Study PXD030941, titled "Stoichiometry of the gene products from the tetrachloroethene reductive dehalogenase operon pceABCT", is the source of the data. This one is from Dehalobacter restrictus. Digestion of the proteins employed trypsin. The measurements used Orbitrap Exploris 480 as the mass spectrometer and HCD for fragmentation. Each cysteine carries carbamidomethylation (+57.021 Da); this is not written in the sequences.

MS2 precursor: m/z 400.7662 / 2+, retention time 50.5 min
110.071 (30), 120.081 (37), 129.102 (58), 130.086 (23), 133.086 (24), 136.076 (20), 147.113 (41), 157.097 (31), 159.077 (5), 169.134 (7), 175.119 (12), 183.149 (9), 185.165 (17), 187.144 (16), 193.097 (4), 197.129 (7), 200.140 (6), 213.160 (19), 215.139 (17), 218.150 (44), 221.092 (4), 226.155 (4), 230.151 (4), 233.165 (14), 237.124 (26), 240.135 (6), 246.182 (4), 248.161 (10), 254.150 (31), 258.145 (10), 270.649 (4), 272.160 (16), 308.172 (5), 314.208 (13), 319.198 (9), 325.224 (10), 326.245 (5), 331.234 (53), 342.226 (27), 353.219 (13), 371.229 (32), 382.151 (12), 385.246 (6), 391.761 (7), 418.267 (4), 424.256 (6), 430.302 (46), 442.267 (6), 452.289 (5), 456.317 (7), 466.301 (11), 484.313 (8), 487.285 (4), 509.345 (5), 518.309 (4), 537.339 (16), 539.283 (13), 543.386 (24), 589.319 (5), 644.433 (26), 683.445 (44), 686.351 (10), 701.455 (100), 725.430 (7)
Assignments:
147.113,y1
218.150,y2
331.234,y3
430.302,y4
543.386,y5
644.433,y6
701.455,y7
157.097,b2
258.145,b3
371.229,b4
130.086,y1-17
200.140,y2-18
314.208,y3-17
683.445,y7-18
342.226,y7-18(2+)
240.135,b3-18
353.219,b4-18
452.289,b5-18
129.102,a2
230.151,a3
391.761,prec-18(2+)
159.077,internal GT
185.165,internal LV-28
187.144,internal TL-28
197.129,internal TL-18
213.160,internal LV
215.139,internal TL
254.150,internal GTL-18
272.160,internal GTL
326.245,internal LVL
Peptide: VGTLVLAK [very strong, 99%]
Modifications: none
Calculated mass: 799.5167 Da
Error: +1.4 ppm
Explained intensity: 68%
Backbone bonds with an ion: 7 of 7
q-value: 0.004
Source protein: Global transcriptional regulator CodY (codY, A0A857DFZ3)
Organism: Dehalobacter restrictus
Observed mass: 799.518 Da
Order not fixed by the main ion series: none